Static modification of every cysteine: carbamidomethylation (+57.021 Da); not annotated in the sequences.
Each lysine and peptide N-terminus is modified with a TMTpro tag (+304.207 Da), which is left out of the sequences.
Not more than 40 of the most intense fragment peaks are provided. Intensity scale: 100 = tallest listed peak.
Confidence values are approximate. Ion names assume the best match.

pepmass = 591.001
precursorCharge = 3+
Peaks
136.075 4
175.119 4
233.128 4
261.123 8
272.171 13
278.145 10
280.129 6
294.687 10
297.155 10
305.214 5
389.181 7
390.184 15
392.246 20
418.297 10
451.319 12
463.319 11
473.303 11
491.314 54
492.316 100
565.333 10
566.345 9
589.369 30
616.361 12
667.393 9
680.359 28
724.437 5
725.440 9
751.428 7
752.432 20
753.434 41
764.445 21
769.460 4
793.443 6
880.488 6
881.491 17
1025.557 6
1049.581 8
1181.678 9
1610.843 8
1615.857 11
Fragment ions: 451.319 -> y1; 566.345 -> y2; 667.393 -> y3; 764.445 -> y4; 418.297 -> b1; 565.333 -> b2; 680.359 -> b3; 793.443 -> b4; 616.361 -> b3-CH4SO; 305.214 -> whole tag
First choice: LM(ox)DIVDPTDK 99%
Mods: oxidation on M2
Explained intensity: 21%
Backbone bonds with an ion: 8 of 9
Observed mass: 1769.981 Da
Residues the ladder does not order: V5-D6

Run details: Digestion protease: trypsin. Measured on Orbitrap Exploris 480. Charge deconvolution was applied to those fragments whose charge was readable.